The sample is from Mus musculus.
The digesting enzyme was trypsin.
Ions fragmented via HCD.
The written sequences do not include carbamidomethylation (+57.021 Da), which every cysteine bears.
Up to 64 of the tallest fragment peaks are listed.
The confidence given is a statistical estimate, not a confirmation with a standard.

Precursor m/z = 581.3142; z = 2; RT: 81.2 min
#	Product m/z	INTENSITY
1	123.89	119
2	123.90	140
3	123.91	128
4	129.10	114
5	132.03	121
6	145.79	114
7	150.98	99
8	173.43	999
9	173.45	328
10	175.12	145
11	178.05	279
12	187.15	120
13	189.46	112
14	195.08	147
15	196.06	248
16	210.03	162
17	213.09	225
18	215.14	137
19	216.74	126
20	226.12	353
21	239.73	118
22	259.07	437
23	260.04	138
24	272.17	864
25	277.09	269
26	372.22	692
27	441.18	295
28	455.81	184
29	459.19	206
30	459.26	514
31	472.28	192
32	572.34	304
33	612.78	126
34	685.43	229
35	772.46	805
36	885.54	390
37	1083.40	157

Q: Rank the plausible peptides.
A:
1) EM(+15.99)ISLLSPQK [confident]

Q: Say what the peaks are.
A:
y1-H2O 129.10
b2-CH4SO 213.09
b2-H2O 259.07
b2 277.09
y3 372.22
b4-H2O 459.19
y4 459.26
y5 572.34
y6 685.43
y7 772.46
y8 885.54

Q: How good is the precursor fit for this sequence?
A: m/z calculated: 581.3128. Resulting error: +2.4 ppm.

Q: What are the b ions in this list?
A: b2.

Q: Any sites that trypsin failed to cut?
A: None.